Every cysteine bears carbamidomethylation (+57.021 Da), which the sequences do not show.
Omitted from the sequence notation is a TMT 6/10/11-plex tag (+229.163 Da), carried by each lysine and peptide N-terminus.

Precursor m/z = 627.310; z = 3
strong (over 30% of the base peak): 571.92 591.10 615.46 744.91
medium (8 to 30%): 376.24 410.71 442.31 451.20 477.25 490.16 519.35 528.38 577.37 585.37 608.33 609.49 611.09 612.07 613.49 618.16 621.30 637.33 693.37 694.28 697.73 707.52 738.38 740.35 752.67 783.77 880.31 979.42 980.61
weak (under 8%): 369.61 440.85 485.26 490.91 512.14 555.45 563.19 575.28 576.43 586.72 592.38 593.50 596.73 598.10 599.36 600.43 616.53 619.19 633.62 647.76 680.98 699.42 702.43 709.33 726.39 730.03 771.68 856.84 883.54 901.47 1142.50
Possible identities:
* SDDFEGVYTCTK (0.99)
Modifications: only the fixed ones | Elemental formula: C76[13C]8H128N16[15N]2O28S | Calculated mass: 1878.9075 Da | Share of listed intensity explained: 35% | Cleavages seen: 6 of 11 | Protein match: 5'-AMP-activated protein kinase subunit gamma (SNF4, P12904) | Location: 265-276 | Protein's organism: Saccharomyces cerevisiae | Neutral mass: 1878.908 Da
Peak assignments: 376.24 (y1), 440.85 (b6^2), 451.20 (y5^2), 477.25 (y2), 490.16 (b7^2), 571.92 (b8^2), 613.49 (b9-H2O^2), 621.30 (parent-H2O^3), 637.33 (y3), 693.37 (b10-H2O^2), 702.43 (b10^2), 738.38 (y4), 752.67 (b11^2), 880.31 (b6), 901.47 (y5), 979.42 (b7), 980.61 (b7 13C), 1142.50 (b8)

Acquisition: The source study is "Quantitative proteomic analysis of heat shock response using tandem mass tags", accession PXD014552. The sample was prepared from Saccharomyces cerevisiae. Sample conditions: run type: fraction series; method: TMT 2-plex, multinotch SPS-MS3, Orbitrap Fusion; fraction: super-fraction 8. Fragments were measured at unit resolution, so match them within 0.5 m/z.